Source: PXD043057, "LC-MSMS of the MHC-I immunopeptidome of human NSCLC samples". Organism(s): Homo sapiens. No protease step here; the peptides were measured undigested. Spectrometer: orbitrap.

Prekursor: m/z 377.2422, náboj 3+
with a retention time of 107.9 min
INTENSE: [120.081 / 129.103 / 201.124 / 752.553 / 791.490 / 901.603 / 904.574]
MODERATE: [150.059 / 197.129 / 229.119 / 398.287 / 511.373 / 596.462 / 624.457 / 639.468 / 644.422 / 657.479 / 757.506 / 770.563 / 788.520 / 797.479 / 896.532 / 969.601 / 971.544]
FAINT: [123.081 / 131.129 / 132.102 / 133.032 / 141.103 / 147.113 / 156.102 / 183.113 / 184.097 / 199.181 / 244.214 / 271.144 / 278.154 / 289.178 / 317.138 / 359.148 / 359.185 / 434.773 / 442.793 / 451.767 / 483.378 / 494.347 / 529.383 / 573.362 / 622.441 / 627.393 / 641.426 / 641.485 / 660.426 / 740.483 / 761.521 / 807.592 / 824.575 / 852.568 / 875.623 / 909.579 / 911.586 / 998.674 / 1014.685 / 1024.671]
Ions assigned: 201.124 (a(2)), 901.603 (y(7)), 788.520 (y(6)), 511.373 (LLKR internal), 150.059 (y(1)), 398.287 (LKR internal), 229.119 (b(2)), 278.154 (y(2)), 1014.685 (y(8)), 660.426 (y(5)), 442.793 (y(7)-NH3^2), 852.568 (b(7)), 824.575 (a(7))
Call: DLLKRILKM
Match confidence: very high, 99%
Mods: none
Molecular formula: C51H96N14O12S
Calculated monoisotopic mass: 1128.7053 Da
Error: -0.5 ppm
Bond coverage: 6 of 8
From protein: CASP8 and FADD-like apoptosis regulator (CFLAR, O15519)
Protein positions: 66-74